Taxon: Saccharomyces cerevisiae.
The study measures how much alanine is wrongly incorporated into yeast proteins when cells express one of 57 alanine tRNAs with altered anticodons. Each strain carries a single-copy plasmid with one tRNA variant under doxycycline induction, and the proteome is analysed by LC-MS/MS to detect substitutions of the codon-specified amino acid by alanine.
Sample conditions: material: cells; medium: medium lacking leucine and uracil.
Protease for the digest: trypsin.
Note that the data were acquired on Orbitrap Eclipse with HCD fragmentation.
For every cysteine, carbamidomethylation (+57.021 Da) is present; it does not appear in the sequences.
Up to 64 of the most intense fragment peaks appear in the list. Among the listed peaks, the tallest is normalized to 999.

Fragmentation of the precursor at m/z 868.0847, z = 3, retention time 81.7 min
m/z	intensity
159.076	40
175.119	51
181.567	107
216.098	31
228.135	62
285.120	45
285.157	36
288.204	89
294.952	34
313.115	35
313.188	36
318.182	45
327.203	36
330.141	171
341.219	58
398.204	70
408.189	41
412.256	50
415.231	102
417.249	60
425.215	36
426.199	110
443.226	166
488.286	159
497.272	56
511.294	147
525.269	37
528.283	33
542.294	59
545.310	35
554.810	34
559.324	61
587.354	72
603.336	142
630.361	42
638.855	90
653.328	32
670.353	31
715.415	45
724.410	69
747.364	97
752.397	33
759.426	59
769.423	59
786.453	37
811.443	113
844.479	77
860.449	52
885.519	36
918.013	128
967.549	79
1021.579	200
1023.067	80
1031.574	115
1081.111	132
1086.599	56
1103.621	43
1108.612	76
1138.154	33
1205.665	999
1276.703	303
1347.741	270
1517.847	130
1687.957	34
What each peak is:
175.119 → y1
747.364 → y6
860.449 → y7
Top candidate: EILCALSLNSFCGNYITEDQVR
Posterior probability: 60%